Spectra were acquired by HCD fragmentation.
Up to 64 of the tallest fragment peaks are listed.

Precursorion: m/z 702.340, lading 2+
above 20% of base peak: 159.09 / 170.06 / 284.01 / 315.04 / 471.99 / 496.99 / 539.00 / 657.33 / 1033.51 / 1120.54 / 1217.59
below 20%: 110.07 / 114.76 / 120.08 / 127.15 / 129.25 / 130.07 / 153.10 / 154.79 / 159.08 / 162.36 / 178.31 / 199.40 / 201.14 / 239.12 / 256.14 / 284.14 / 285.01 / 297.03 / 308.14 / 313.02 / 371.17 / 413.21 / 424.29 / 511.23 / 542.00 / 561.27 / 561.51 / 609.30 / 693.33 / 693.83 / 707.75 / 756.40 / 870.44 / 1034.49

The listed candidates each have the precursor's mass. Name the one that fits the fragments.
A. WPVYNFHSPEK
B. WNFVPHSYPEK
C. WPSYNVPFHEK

Answer: C
The matched b and y ions number 4 for A, 2 for B and 10 for C.

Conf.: 99%
Annotated peaks: 413.21 is y3, 657.33 is y5, 756.40 is y6, 870.44 is y7, 1033.51 is y8, 1120.54 is y9, 1217.59 is y10, 609.30 is y10++, 284.14 is b2, 371.17 is b3, 256.14 is a2, 693.33 is parent-H2O++, 693.83 is parent-NH3++, 511.23 is internal PFHE, 561.27 is internal PSYNV, 110.07 is immonium H, 120.08 is immonium F, 159.09 is immonium W